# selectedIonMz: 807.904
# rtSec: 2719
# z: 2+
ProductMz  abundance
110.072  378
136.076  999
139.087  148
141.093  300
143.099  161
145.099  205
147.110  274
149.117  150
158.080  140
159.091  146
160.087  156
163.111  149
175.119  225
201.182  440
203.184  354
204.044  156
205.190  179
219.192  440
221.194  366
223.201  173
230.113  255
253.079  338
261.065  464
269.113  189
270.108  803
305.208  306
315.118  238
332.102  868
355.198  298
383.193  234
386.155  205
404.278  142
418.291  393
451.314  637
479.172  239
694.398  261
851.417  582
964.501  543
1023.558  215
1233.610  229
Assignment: (itraq8)-LC(cam)GSEIPGDIYS, 0.70; alternatively anything else, 0.30
Precursor neutral mass: 1613.793 Da
Explained peaks: 269.113 [y2], 418.291 [b1], 851.417 [b5], 964.501 [b6], 1233.610 [b9], 270.108 [internal-PGD], 383.193 [internal-IPGD], 136.076 [imm. Y], 305.208 [tag ion]

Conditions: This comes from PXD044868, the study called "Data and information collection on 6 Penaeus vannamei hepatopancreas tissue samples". Source species: Penaeus vannamei. The digestion used trypsin. What were the spectra measured on? Q Exactive HF.